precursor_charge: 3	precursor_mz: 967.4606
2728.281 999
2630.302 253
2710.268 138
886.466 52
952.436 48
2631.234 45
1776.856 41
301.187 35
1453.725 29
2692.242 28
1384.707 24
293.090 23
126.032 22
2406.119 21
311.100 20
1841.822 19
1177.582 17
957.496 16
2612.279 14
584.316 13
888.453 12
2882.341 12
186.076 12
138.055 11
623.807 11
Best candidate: ATPPQSPTSQEPKS[Phospho]PTTQAPAATSGTPGK, probability 70%; alternatively ATPPQS[Phospho]PTSQEPKSPTTQAPAATSGTPGK, probability 15%; alternatively anything else, probability 15%
Localization is not certain.
From protein: 3-phosphoinositide-dependent protein kinase 1 (A0A913Y867)
Residues: 10-38
Assigned peaks for the leading candidate: y3 = 301.187 | y10 = 886.466 | y11 = 957.496 | y15 = 1384.707 | y16-98 = 1453.725 | y18 = 1776.856 | y24 = 2406.119 | y27-98 = 2630.302 | y26 = 2631.234 | y27-18 = 2710.268 | y27 = 2728.281

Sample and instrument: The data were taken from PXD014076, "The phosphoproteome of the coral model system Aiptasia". Sample source (organism): Exaiptasia diaphana. The sample: material: whole anemones; extract: TiO2 phosphopeptide enrichment after high pH fractionation. Cleavage enzyme: trypsin. Where isotope peaks gave a fragment's charge, it was converted to its singly charged m/z.